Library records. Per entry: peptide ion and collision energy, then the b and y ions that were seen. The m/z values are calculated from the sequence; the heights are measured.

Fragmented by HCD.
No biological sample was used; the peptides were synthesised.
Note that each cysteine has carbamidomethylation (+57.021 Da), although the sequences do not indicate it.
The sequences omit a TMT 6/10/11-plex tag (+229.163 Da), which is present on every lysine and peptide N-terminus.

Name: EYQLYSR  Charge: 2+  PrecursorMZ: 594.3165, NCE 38
175.119	100	y1
262.151	16	y2
359.213	73	b1
425.214	11	y3
522.276	32	b2
538.298	11	y4
650.335	91	b3
666.357	7	y5
763.419	59	b4
829.420	30	y6
926.482	16	b5
1013.514	11	b6

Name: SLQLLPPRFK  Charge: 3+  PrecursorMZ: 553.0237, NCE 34
317.202	18	b1
376.276	19	y1
388.753	6	y4^2+
430.286	16	b2
437.279	73	y5^2+
493.821	14	y6^2+
523.344	29	y2
550.363	14	y7^2+
558.345	60	b3
567.863	24	b8^2+
614.392	27	y8^2+
641.398	7	b9^2+
670.934	24	y9^2+
671.429	100	b4
776.498	6	y4
784.513	58	b5
873.551	24	y5

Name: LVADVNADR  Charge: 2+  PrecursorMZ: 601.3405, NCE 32
175.119	75	y1
290.146	2	y2
343.254	42	b1
361.183	3	y3
442.323	23	b2
475.226	4	y4
513.360	11	b3
574.294	84	y5
628.387	100	b4
689.321	7	y6
727.455	25	b5
760.358	22	y7
841.498	21	b6
859.427	43	y8
912.535	8	b7
1027.562	51	b8

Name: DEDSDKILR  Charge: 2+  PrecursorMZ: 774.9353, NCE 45
175.119	100	y1
288.203	10	y2
345.197	41	b1
379.776	12	y4^2+
401.287	9	y3
474.240	14	b2
480.806	5	y6^2+
574.795	13	b6^2+
589.267	44	b3
631.337	5	b7^2+
676.299	11	b4
758.545	52	y4
791.326	60	b5
960.604	33	y6
1204.673	10	y8

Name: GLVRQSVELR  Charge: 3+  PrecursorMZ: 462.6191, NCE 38
175.119	58	y1
258.661	1	y4^2+
287.192	10	b1
288.203	100	y2
328.226	24	b4^2+
392.256	4	b5^2+
400.276	51	b2
417.246	16	y3
435.772	19	b6^2+
485.306	20	b7^2+
493.791	3	y8^2+
499.344	24	b3
516.314	9	y4
549.827	92	b8^2+
550.333	47	y9^2+
603.346	21	y5
606.369	12	b9^2+
655.445	3	b4
731.405	13	y6
1098.647	1	b8

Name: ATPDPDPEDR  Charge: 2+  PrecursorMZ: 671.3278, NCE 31
175.119	10	y1
290.146	9	y2
301.207	5	b1
402.255	12	b2
516.241	100	y4
614.335	75	b4
728.321	51	y6
826.414	60	b6
940.401	4	y8
1041.448	2	y9
1052.510	3	b8
1167.537	5	b9

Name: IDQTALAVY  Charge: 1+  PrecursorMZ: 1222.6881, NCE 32
343.254	12	b1
458.281	46	b2
586.340	24	b3
687.387	40	b4
758.425	81	b5
871.509	91	b6
942.546	100	b7
1041.614	42	b8

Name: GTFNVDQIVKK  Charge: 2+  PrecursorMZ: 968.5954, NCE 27
376.276	41	y1
388.239	15	b2
535.308	14	b3
537.376	31	y5^2+
649.351	18	b4
701.445	9	y8^2+
733.534	32	y2
748.419	32	b5
780.961	46	b10^2+
832.602	30	y3
863.446	100	b6
945.686	14	y4
991.505	20	b7
1073.745	83	y5
1104.589	17	b8
1188.772	22	y6
1203.657	15	b9
1287.840	13	y7